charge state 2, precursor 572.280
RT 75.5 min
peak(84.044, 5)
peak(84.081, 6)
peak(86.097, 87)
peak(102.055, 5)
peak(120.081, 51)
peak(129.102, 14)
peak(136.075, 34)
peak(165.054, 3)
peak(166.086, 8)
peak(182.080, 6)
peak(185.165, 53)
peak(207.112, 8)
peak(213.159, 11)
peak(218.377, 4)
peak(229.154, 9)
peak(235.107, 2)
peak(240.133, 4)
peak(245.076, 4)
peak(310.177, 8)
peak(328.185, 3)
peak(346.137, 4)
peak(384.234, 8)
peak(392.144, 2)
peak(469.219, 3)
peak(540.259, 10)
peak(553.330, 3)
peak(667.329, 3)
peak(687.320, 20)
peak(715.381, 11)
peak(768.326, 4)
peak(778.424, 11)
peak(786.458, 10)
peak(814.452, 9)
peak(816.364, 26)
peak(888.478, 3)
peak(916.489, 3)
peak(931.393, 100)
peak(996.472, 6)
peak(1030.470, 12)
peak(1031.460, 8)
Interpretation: IVDEFAMRY, very strong
Mods: none
Molecular formula: C52H78N12O15S
Theoretical neutral mass: 1142.5430 Da
Bonds covered: 7 of 8
Order not shown by the fragments: M7-R8
Annotated peaks: imm E-H2O = 84.04 | imm L/I = 86.10 | imm E = 102.06 | imm F = 120.08 | imm Y = 136.08 | y_1+ = 182.08 | a_2+ = 185.17 | b_2+ = 213.16 | int DE = 245.08 | b_3-H2O+ = 310.18 | b_3+ = 328.19 | int DEF = 392.14 | y_3+ = 469.22 | y_4+ = 540.26 | y_5+ = 687.32 | y_6+ = 816.36 | y_7+ = 931.39 | y_8+ = 1030.47

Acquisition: The analysed material came from Homo sapiens. Experimental condition: extract: MHC class I immunoprecipitated peptides. These peptides were analyzed without prior protease digestion. The instrument was orbitrap.